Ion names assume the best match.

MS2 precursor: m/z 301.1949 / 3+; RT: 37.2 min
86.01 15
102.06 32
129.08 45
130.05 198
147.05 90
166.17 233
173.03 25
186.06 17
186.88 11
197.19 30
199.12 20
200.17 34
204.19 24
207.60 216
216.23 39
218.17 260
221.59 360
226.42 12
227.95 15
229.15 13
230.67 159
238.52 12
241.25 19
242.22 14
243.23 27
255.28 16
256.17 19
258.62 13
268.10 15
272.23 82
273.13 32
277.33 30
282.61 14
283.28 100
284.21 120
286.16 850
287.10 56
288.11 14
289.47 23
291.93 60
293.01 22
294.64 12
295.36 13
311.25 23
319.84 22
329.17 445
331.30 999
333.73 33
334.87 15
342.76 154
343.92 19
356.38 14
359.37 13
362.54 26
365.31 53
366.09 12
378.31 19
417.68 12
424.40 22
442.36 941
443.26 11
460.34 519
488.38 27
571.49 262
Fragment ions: 147.05 y1, 218.17 y2, 331.30 y3, 166.17 y3^2+, 460.34 y4, 230.67 y4^2+, 216.23 b2, 329.17 b3, 442.36 b4, 221.59 b4^2+, 571.49 b5, 286.16 b5^2+, 342.76 b6^2+, 130.05 y1-NH3, 200.17 y2-H2O, 199.12 b2-NH3, 311.25 b3-H2O, 443.26 b4 iso1
Plausible peptides:
#1 KSLLELAK - 0.99
Mods: none
Chemical formula: C41H76N10O12
Monoisotopic mass: 900.5644 Da
Cleavages seen: 6 of 7
Neutral mass: 900.563 Da
Order taken from the database: K1-S2

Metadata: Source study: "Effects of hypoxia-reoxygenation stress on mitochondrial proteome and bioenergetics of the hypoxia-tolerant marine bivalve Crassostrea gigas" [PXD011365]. The sample was sourced from Magallana gigas. Conditions of this sample: material: gill mitochondria. Protease for the digest: trypsin. Note that fragmentation was by CID. Fragment tolerance: 0.5 m/z.